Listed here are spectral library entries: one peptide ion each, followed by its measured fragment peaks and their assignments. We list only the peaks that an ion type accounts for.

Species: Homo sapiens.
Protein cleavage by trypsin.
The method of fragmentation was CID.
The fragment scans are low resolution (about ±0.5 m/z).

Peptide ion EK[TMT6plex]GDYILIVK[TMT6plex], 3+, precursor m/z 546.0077
376.35 38 y1
377.38 5 y1+i
468.09 12 b6^2
475.41 48 y2
476.36 8 y2+i
525.00 37 b7^2
527.24 10 b3-17
540.01 12 precursor-18^3
572.42 15 b8-18^2
581.51 100 b8^2
588.45 24 y3
589.46 6 y3+i
621.93 8 b9-18^2
631.07 58 b9^2
701.53 9 y4
702.39 2 y4+i
935.60 4 b6
ID confidence: 95%

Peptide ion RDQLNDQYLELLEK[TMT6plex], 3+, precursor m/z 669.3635
376.36 22 y1
377.34 3 y1+i
485.35 3 a4
505.35 53 y2
506.32 8 y2+i
618.44 13 y3
619.43 5 y3+i
638.43 11 b10^2
686.17 10 b11-18^2
695.00 58 b11^2
731.59 5 y4
732.67 2 y4+i
742.68 15 b12-18^2
751.56 100 b12^2
816.09 46 b13^2
860.54 2 y5
1275.64 2 b10
ID confidence: 99%